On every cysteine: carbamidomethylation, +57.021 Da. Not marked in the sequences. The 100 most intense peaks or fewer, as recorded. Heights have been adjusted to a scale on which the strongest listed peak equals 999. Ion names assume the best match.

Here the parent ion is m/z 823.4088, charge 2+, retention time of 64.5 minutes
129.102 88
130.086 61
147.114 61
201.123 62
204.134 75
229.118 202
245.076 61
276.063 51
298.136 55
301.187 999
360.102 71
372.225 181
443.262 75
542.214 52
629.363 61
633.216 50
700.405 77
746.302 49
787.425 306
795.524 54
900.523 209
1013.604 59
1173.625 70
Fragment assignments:
ion	m/z
y1-H2O	129.102
y1-NH3	130.086
y1	147.114
a2	201.123
y2	204.134
b2	229.118
int. DE	245.076
int. DC	276.063
y3	301.187
int. DED	360.102
y4	372.225
y5	443.262
y7	629.363
b5	633.216
y8	700.405
b6	746.302
y9	787.425
y10	900.523
y11	1013.604
y12	1173.625
Match: IDEDCLLSASVAAPGK
Chance of being right: 0.99
Also possible: nothing close
Mods: only the fixed ones; Monoisotopic mass: 1644.8029 Da; Precursor error: +0.1 ppm; Bond coverage: 12 of 15; From protein: DNA gyrase subunit A (gyrA, A0ACD4B600)

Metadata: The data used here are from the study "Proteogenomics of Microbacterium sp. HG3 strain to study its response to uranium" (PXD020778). The analysed material came from Microbacterium sp. Recorded for this sample: strain: HG3. Digested with trypsin. The mass spectrometer used for acquisition was Q Exactive HF.